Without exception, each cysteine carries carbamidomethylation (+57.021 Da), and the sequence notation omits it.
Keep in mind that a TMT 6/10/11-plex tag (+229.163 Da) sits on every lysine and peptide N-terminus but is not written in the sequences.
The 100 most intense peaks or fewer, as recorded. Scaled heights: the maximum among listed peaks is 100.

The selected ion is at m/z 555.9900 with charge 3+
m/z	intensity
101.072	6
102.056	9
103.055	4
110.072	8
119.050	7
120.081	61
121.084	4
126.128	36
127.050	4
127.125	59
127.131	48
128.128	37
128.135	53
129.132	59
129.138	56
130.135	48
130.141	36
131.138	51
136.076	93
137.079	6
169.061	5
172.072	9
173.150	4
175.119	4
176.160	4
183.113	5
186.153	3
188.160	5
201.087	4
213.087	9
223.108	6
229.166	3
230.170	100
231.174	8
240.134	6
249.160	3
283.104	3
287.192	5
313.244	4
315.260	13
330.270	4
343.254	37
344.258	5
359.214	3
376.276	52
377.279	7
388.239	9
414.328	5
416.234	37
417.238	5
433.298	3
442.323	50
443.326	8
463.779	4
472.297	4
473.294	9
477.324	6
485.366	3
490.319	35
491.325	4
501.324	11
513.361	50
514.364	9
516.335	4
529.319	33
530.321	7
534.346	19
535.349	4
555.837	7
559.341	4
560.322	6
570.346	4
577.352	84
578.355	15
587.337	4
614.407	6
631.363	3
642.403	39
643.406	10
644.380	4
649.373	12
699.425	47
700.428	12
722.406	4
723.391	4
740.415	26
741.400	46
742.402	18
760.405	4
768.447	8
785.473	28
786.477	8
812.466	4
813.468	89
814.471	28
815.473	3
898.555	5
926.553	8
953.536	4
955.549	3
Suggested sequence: LVAEGNLYSNK [strong, 90%]
Mods: only the fixed ones
Formula: C69[13C]8H126N16[15N]2O22
Explained intensity: 77%
Bond coverage: 10 of 10
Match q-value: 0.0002
Species: Mus musculus
Observed mass: 1664.948 Da
Order not shown by the fragments: none
Ion assignments: 102.056 (E immonium), 126.128 (reporter ion), 127.125 (reporter ion), 127.131 (reporter ion), 128.128 (reporter ion), 128.135 (reporter ion), 129.132 (reporter ion), 129.138 (reporter ion), 130.135 (reporter ion), 130.141 (reporter ion), 131.138 (reporter ion), 136.076 (Y immonium), 137.079 (Y immonium 13C), 172.072 (int(GN)), 201.087 (int(AE)), 230.170 (intact tag), 231.174 (intact tag 13C), 315.260 (a1), 343.254 (b1), 344.258 (b1 13C), 376.276 (y1), 377.279 (y1 13C), 414.328 (a2), 442.323 (b2), 443.326 (b2 13C), 473.294 (y2-17), 485.366 (a3), 490.319 (y2), 491.325 (y2 13C), 513.361 (b3), 514.364 (b3 13C), 559.341 (y3-18), 560.322 (y3-17), 577.352 (y3), 578.355 (y3 13C), 614.407 (a4), 642.403 (b4), 643.406 (b4 13C), 699.425 (b5), 700.428 (b5 13C), 722.406 (y4-18), 723.391 (y4-17), 740.415 (y4), 785.473 (a6), 786.477 (a6 13C), 813.468 (b6), 814.471 (b6 13C), 815.473 (b6 13C2), 898.555 (a7), 926.553 (b7)

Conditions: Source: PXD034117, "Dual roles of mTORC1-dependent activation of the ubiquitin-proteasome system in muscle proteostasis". The sample under study is from Mus musculus. Conditions of this sample: material: skeletal muscle. The sample was digested using trypsin. These spectra were measured on Q Exactive HF.